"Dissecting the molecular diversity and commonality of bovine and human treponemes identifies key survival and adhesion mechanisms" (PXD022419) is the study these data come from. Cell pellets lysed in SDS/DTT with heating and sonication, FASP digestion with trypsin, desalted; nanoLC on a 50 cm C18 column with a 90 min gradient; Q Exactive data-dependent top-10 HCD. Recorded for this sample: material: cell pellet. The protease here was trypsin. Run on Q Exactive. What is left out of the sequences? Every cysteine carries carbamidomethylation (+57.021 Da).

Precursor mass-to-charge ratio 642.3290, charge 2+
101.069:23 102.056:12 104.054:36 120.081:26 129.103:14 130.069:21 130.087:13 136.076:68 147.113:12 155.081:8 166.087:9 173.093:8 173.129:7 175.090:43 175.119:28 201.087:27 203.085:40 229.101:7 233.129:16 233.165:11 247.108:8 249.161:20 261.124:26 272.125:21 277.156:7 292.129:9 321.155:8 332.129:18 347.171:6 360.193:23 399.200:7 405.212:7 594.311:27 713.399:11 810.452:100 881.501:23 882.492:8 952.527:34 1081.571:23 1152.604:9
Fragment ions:
810.452 → y6
136.076 → imm(Y)
175.090 → a2
203.085 → b2
104.054 → imm(M)
952.527 → y8
175.119 → y1
201.087 → internal AE
261.124 → internal PY
1081.571 → y9
360.193 → internal PYV
272.125 → internal AEA
249.161 → internal LY-28
332.129 → b3
233.129 → internal PY-28
102.056 → imm(E)
713.399 → y5
1152.604 → y10
173.093 → internal AE-28
321.155 → y2-17
277.156 → internal LY
Rank 1: MAEAAPYVLYR
Confidence: near certain, 99%
Chemical formula: C59H90N14O16S
Precursor mass error: +4.2 ppm
Explained intensity: 70%
Bonds covered: 6 of 10
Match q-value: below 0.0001